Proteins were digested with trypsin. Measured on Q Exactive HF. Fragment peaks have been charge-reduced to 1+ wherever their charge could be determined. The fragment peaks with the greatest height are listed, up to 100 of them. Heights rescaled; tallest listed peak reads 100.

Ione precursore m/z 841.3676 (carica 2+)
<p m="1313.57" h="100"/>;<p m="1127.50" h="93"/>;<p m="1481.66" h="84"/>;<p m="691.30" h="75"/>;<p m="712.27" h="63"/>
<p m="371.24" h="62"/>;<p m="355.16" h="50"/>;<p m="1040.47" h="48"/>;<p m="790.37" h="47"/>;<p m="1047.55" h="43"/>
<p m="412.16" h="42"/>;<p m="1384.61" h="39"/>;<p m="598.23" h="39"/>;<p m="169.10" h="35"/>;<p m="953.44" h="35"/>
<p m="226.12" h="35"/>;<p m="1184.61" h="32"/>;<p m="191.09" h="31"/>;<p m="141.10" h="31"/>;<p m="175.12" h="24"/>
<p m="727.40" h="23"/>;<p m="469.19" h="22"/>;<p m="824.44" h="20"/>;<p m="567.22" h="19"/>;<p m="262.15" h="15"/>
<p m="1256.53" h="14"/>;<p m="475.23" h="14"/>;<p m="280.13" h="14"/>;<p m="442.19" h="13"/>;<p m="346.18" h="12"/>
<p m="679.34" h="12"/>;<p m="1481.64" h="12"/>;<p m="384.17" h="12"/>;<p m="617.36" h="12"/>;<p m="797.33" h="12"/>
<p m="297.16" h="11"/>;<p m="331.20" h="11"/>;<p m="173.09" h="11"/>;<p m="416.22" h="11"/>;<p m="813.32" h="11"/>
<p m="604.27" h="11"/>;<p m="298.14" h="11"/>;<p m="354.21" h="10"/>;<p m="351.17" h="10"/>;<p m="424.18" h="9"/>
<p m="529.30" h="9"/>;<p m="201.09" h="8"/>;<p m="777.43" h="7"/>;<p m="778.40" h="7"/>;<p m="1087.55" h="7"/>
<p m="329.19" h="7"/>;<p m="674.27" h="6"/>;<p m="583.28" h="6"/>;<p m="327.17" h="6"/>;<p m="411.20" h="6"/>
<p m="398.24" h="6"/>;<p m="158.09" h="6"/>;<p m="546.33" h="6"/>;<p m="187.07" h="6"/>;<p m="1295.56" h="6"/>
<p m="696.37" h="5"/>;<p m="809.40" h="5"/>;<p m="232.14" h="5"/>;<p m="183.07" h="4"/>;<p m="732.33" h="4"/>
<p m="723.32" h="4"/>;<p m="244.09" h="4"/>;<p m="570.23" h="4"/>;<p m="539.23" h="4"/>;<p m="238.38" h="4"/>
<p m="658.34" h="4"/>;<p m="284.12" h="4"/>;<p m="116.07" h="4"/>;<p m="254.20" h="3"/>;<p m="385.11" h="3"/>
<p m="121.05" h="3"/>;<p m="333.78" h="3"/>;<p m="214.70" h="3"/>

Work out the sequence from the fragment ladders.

The 2+ precursor ion, m/z 841.3676, has neutral mass 1680.721 Da.

y ions in order from the C-terminus, measured from water plus a proton (19.018):
y1 175.12: +156.10 = R
y2 232.14: +57.02 = G
y3 346.18: +114.04 = N
y4 475.23: +129.05 = E
y5 604.27: +129.04 = E
y6 691.30: +87.03 = S
y7 790.37: +99.07 = V
y8 953.44: +163.07 = Y
y9 1040.47: +87.03 = S
y10 1127.50: +87.03 = S
y11 1256.53: +129.03 = E
y12 1313.57: +57.04 = G
y13 1384.61: +71.04 = A
y14 1481.66: +97.05 = P
Remainder from the last y ion to MH+: 200.07 = a gap (could be A + E, in either order)

b ladder, read from the N-terminal end, beginning with a proton (1.007):
b2 201.09: +200.08 = a gap (could be A + E, in either order)
b3 298.14: +97.05 = P

Combined: (200.08 Da)PAGESSYVSEENGR. These steps give only the mass of each gap.

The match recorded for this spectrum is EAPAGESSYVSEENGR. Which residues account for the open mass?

The gap of 200.08 is EA, calculated 200.080.
The whole peptide comes to 1680.723 Da, against 1680.721 measured.

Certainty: 99%
Fragment matches: 175.12 (y(1)); 232.14 (y(2)); 346.18 (y(3)); 475.23 (y(4)); 604.27 (y(5)); 691.30 (y(6)); 790.37 (y(7)); 953.44 (y(8)); 1040.47 (y(9)); 1127.50 (y(10)); 1256.53 (y(11)); 1313.57 (y(12)); 1384.61 (y(13)); 1481.66 (y(14)); 201.09 (b(2)); 298.14 (b(3)); 158.09 (y(1)-NH3); 674.27 (y(6)-NH3); 1295.56 (y(12)-H2O); 732.33 (y(14)-H2O++); 183.07 (b(2)-H2O); 280.13 (b(3)-H2O); 351.17 (b(4)-H2O); 173.09 (a(2)); 141.10 (internal AP-CO); 169.10 (internal AP); 187.07 (internal GE); 226.12 (internal PAG); 244.09 (internal EN); 297.16 (internal APAG); 355.16 (internal PAGE); 442.19 (internal PAGES)